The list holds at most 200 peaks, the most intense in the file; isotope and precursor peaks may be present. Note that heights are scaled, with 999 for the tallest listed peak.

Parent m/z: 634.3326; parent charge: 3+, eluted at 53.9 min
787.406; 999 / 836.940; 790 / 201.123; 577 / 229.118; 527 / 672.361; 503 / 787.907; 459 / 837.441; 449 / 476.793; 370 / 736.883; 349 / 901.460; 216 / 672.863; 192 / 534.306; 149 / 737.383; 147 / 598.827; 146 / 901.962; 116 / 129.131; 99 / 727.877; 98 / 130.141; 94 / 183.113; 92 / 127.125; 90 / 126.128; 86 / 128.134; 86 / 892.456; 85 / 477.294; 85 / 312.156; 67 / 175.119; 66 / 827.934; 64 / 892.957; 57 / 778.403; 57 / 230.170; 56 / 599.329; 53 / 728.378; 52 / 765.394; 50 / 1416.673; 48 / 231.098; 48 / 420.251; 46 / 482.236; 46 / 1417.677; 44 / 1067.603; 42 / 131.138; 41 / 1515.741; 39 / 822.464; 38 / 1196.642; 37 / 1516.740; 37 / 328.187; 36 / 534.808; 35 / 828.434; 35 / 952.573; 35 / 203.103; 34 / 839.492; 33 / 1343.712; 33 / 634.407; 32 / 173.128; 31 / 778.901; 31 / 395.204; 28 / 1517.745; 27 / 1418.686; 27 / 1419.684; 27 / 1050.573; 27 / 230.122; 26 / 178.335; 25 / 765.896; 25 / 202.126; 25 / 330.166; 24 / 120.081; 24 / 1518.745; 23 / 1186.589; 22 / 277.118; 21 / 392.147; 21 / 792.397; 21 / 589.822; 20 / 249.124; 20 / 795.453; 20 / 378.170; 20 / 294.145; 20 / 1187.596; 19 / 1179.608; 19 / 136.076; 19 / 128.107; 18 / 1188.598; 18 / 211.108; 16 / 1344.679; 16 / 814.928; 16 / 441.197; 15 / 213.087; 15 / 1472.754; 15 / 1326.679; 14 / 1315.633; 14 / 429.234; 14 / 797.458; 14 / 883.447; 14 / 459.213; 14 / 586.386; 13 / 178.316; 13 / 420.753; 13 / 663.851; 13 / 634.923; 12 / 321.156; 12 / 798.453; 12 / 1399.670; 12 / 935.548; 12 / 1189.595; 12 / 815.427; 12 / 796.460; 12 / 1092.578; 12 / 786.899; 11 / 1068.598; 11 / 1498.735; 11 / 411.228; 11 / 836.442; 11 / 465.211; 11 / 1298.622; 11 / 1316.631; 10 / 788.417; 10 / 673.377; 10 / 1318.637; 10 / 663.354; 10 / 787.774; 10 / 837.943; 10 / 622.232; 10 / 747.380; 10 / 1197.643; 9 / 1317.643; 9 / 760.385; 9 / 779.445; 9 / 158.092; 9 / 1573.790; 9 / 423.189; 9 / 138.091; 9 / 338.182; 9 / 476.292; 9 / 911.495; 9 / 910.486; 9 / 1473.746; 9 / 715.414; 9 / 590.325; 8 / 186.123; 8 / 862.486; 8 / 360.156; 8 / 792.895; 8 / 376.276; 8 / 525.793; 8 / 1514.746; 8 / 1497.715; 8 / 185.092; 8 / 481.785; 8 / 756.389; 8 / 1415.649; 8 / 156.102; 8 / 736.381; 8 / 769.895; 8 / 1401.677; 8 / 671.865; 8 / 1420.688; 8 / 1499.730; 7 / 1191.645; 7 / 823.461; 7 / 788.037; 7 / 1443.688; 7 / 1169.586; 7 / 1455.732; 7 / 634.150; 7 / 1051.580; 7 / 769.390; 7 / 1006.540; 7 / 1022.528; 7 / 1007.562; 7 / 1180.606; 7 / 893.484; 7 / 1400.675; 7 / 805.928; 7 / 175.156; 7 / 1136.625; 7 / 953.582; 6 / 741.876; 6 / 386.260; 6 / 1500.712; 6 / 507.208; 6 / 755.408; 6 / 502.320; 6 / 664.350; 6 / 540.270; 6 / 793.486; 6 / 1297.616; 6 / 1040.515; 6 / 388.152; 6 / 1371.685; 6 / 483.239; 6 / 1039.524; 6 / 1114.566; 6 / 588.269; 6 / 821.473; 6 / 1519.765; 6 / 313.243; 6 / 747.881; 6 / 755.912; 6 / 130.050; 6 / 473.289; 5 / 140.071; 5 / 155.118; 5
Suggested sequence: VEVTEFEDIK[TMT6plex]SGYR
Certainty: confident, 99%
Modified residues: a TMT 6/10/11-plex tag on K10
Elemental formula: C82[13C]4H134N19[15N]O28
Theoretical neutral mass: 1899.9781 Da
Precursor error: -1.1 ppm
Explained intensity: 85%
Backbone bonds with an ion: 13 of 13
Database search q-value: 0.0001
Precursor neutral mass: 1899.976 Da
Order not fixed by the main ion series: none
Peaks accounted for: 787.406 -> y11 2+; 836.940 -> y12 2+; 201.123 -> a2; 229.118 -> b2; 672.361 -> y9 2+; 787.907 -> y11 2+ isotope; 837.441 -> y12 2+ isotope; 476.793 -> y6 2+; 736.883 -> y10 2+; 901.460 -> y13 2+; 672.863 -> y9 2+ isotope; 534.306 -> y7 2+; 737.383 -> y10 2+ isotope; 598.827 -> y8 2+; 901.962 -> y13 2+ isotope; 129.131 -> reporter ion; 727.877 -> y10-H2O 2+; 130.141 -> reporter ion; 127.125 -> reporter ion; 126.128 -> reporter ion; 128.134 -> reporter ion; 892.456 -> y13-H2O 2+; 477.294 -> y6 2+ isotope; 312.156 -> internal EVT-H2O; 175.119 -> y1; 827.934 -> y12-H2O 2+; 892.957 -> y13-H2O 2+ isotope; 778.403 -> y11-H2O 2+; 230.170 -> cleaved tag; 599.329 -> y8 2+ isotope; 728.378 -> y10-H2O 2+ isotope; 231.098 -> internal TE; 420.251 -> y5 2+; 482.236 -> y4; 1067.603 -> y7; 131.138 -> reporter ion; 822.464 -> y5-NH3; 1196.642 -> y8; 328.187 -> b3; 534.808 -> y7 2+ isotope; 828.434 -> y12-H2O 2+ isotope; 952.573 -> y6; 203.103 -> internal TE-CO; 839.492 -> y5; 1343.712 -> y9; 778.901 -> y11-H2O 2+ isotope; 395.204 -> y3; 1050.573 -> y7-NH3; 230.122 -> b2 isotope; 202.126 -> a2 isotope; 330.166 -> internal EVT; 120.081 -> imm F; 277.118 -> internal EF; 392.147 -> internal FED; 589.822 -> y8-H2O 2+; 249.124 -> internal EF-CO; 136.076 -> imm Y; 211.108 -> b2-H2O; 213.087 -> internal TE-H2O; 1472.754 -> y10; 1326.679 -> y9-NH3; 429.234 -> b4; 420.753 -> y5 2+ isotope; 663.851 -> y9-NH3 2+; 321.156 -> y2-NH3; 935.548 -> y6-NH3; 1068.598 -> y7 isotope; 411.228 -> b4-H2O; 465.211 -> y4-NH3; 663.354 -> y9-H2O 2+; 837.943 -> y12 2+ 2nd isotope; 1197.643 -> y8 isotope; 158.092 -> y1-NH3; 338.182 -> y2; 1473.746 -> y10 isotope; 715.414 -> internal EDIK[TMT6plex]; 590.325 -> y8-H2O 2+ isotope; 525.793 -> y7-NH3 2+; 823.461 -> y5-NH3 isotope; 1455.732 -> y10-NH3; 1051.580 -> y7-NH3 isotope; 953.582 -> y6 isotope; 507.208 -> internal TEFE; 502.320 -> internal K[TMT6plex]SG; 664.350 -> y9-NH3 2+ isotope; 540.270 -> b5-H2O; 483.239 -> y4 isotope

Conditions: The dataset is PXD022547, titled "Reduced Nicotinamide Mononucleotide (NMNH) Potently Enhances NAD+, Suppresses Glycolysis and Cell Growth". The sample was prepared from Homo sapiens. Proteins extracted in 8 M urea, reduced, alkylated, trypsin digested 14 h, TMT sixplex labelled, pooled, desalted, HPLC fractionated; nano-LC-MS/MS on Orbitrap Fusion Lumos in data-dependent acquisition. Experimental condition: material: cultured cells. Digestion was done with trypsin. Fragment spectra were generated by HCD and measured on Orbitrap Fusion Lumos.